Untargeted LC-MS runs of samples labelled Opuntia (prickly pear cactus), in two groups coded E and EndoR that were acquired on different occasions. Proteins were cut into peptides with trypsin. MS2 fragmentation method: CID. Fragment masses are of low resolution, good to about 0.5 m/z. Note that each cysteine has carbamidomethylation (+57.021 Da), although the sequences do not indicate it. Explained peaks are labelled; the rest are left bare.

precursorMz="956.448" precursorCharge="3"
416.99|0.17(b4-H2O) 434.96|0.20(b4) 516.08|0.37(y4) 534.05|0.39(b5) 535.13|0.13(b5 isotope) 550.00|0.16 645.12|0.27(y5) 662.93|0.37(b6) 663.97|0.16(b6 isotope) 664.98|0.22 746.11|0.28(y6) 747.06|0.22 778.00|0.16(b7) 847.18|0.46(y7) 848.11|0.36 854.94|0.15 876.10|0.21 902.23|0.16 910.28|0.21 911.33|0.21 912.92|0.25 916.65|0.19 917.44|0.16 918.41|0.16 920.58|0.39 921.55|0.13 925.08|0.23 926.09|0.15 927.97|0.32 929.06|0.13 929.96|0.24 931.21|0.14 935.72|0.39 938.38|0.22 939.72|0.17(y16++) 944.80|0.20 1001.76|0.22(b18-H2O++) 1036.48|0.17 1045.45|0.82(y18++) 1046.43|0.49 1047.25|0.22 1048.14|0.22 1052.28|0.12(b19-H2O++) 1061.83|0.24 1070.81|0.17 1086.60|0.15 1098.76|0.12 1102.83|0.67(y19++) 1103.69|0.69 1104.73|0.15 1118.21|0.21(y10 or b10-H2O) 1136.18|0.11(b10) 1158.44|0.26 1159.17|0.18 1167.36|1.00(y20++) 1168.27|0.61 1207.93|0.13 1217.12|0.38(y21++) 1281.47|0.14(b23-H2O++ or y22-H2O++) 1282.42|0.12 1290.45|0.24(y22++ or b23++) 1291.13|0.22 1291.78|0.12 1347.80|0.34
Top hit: (+42.01)-ASSM(+15.99)VEDPNFQEDQLASLTTEDIIR [high, 99%]
Modifications: acetylation on the N-terminus and oxidation on M4
Chemical formula: C120H191N31O48S
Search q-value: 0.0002
Residues whose order the peaks leave open: A1-M4, P8-N9, Q11-L18, D22-R25